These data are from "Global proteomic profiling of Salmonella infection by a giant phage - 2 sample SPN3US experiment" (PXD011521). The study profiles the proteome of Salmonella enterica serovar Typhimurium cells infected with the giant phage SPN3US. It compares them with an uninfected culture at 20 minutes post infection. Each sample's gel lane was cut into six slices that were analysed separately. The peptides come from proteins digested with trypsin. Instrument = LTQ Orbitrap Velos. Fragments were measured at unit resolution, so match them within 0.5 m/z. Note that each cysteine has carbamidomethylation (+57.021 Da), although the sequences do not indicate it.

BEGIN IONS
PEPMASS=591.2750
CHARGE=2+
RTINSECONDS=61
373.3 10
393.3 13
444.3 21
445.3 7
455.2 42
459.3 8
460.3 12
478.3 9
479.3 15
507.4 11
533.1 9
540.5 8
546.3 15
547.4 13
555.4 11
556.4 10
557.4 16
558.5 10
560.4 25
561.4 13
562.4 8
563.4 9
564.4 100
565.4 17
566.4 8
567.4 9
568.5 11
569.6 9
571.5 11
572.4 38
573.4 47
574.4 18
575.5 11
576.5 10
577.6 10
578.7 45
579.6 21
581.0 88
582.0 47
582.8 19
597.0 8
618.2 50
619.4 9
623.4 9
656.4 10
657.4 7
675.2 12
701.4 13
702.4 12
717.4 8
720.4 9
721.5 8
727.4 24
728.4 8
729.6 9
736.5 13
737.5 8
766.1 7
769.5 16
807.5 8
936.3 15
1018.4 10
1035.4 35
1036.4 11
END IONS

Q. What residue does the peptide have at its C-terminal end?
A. Lysine, i.e. K.

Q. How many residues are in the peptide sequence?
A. Peptide length = 10 residues.

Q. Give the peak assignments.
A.
  393.3 y3 +FVK
  507.4 y4 +N
  564.4 y5 +G
  727.4 y6 +Y
  479.3 y8^2 +DD
  455.2 b4
  618.2 b5 +Y
  675.2 b6 +G
  936.3 b8 +NF
  1035.4 b9 +V
  1018.4 b9-17
  565.4 y5 M+1
  619.4 b5 M+1
  728.4 y6 M+1
  1036.4 b9 M+1

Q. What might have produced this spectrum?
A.
- [-17.0265]-QIDDYGNFVK 0.99

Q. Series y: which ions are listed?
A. y3, y4, y5, y6 and y8.